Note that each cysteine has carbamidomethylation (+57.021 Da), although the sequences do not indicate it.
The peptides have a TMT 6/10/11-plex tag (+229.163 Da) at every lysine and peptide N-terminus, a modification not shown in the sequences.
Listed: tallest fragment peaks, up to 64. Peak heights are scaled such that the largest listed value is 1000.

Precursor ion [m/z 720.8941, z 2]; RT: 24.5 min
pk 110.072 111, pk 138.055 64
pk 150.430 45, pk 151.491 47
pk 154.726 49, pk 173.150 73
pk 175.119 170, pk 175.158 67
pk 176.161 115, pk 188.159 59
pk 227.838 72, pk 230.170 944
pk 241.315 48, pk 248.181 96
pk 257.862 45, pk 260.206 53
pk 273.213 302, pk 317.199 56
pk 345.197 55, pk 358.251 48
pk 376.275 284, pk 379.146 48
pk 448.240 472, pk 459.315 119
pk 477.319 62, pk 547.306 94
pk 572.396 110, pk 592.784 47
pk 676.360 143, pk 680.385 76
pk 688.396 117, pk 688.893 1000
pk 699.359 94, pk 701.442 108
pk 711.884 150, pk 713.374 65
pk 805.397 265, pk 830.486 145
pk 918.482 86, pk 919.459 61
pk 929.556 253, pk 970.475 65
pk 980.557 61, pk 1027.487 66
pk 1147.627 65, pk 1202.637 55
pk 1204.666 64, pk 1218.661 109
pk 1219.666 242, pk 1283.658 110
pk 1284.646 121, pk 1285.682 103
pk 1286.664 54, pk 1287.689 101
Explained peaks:
| m/z | ion |
|---|---|
| 230.17 | tag ion |
| 376.28 | y1+ |
| 448.24 | b1+ |
| 459.32 | y2-CH4SO+ |
| 547.31 | b2+ |
| 572.40 | y3-CH4SO+ |
| 676.36 | b3+ |
| 688.89 | prec-CH4SO++ |
| 701.44 | y4-CH4SO+ |
| 711.88 | prec-H2O++ |
| 805.40 | b4+ |
| 830.49 | y5-CH4SO+ |
| 918.48 | b5+ |
| 929.56 | y6-CH4SO+ |
Best hit: W(diox)VEELM(ox)K
Assignment confidence: 0.90
Runners-up: none in contention
Elemental formula: C59[13C]8H107N11[15N]2O19S
Calculated mass: 1439.7736 Da
Precursor mass error: +0.0 ppm
Intensity explained: 55%
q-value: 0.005
Organism: Homo sapiens
Measured neutral mass: 1439.774 Da
Stretches of unproven order: none

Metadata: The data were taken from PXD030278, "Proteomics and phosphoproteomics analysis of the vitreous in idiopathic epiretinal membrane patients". Species: Homo sapiens. Recorded for this sample: material: vitreous humor. Protein digestion was performed with trypsin. Instrument: Orbitrap Exploris 480; fragmentation: HCD.